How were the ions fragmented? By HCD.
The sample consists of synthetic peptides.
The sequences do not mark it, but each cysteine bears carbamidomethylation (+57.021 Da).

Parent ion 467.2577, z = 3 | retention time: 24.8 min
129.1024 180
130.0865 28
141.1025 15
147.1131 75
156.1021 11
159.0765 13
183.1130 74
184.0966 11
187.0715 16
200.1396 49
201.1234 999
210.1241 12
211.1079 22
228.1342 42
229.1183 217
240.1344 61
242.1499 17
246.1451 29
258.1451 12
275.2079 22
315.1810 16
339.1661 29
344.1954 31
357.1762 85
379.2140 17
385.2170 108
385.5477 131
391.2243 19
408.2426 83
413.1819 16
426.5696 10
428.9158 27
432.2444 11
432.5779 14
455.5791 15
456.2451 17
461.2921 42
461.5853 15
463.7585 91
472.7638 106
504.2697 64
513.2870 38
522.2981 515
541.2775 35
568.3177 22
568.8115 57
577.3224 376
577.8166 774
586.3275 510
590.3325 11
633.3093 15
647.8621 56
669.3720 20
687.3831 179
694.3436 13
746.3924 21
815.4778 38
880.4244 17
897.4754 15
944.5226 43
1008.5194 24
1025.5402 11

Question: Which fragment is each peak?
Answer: [(147.1131, "y(1)+"), (275.2079, "y(2)+"), (461.2921, "y(3)+"), (590.3325, "y(4)+"), (687.3831, "y(5)+"), (344.1954, "y(5)++"), (815.4778, "y(6)+"), (408.2426, "y(6)++"), (944.5226, "y(7)+"), (472.7638, "y(7)++"), (522.2981, "y(8)++"), (586.3275, "y(9)++"), (428.9158, "y(10)+++"), (229.1183, "b(2)+"), (357.1762, "b(3)+"), (456.2451, "b(4)+"), (129.1024, "y(1)-H2O+"), (130.0865, "y(1)-NH3+"), (669.3720, "y(5)-H2O+"), (463.7585, "y(7)-H2O++"), (577.3224, "y(9)-H2O++"), (577.8166, "y(9)-NH3++"), (211.1079, "b(2)-H2O+"), (339.1661, "b(3)-H2O+"), (201.1234, "a(2)+"), (461.5853, "parent-NH3+++"), (200.1396, "int(QV-CO)"), (228.1342, "int(QV)"), (240.1344, "int(EK-H2O)"), (242.1499, "int(LQ)"), (258.1451, "int(EK)"), (315.1810, "int(WK)"), (413.1819, "int(PEW)"), (541.2775, "int(KPEW)")]

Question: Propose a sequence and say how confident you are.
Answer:
- DLQVEKPEWKK | 0.99